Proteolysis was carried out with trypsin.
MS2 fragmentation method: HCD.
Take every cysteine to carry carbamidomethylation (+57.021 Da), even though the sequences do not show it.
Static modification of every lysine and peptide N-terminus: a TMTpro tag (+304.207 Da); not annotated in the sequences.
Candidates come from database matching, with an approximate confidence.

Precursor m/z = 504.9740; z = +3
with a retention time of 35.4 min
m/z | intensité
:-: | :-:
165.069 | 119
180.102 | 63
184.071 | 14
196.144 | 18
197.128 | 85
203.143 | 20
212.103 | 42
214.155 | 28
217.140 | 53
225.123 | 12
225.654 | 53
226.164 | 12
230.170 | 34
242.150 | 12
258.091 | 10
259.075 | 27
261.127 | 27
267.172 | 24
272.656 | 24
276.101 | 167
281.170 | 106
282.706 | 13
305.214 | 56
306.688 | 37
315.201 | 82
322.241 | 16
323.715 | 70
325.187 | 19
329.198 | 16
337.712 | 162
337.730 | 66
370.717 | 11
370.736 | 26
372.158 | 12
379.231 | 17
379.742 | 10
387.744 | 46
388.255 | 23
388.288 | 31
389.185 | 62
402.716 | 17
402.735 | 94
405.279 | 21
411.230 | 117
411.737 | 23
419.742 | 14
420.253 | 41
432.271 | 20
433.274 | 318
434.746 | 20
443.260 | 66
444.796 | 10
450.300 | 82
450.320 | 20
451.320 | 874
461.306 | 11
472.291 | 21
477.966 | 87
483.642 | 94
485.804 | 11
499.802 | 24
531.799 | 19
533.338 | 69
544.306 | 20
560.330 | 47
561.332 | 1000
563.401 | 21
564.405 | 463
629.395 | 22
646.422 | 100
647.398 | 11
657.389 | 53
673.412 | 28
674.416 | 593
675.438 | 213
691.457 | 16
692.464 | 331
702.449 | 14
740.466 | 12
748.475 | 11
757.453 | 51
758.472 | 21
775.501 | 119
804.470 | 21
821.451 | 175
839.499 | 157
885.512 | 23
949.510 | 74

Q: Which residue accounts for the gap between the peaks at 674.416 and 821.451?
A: The distance between the peaks is 147.035, which fits the residue mass of methionine (M) with oxidation, 147.035.

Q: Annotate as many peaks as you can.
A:
214.16  int QI-CO
226.16  y1++
242.15  int QI
261.13  int IM(ox)
276.10  int M(ox)Q
282.71  y2++
305.21  cleaved tag
388.26  y4-CH4SO++
389.19  int QIM(ox)
405.28  a1
411.74  y4-NH3++
420.25  y4++
433.27  b1
451.32  y1
483.64  prec-CH4SO+++
533.34  a2
544.31  b2-NH3
561.33  b2
564.41  y2
646.42  a3
657.39  b3-NH3
674.42  b3
675.44  y3-NH3
692.46  y3
757.45  b4-CH4SO
775.50  y4-CH4SO
821.45  b4
839.50  y4
885.51  b5-CH4SO
949.51  b5

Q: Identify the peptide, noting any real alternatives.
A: QQIM(ox)QLK
Est. probability: 99%

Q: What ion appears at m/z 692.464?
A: The identity of the m/z 692.464 peak is y3: the last 3 residues (QLK), charge 1+.

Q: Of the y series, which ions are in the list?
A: y1, y2, y3 and y4.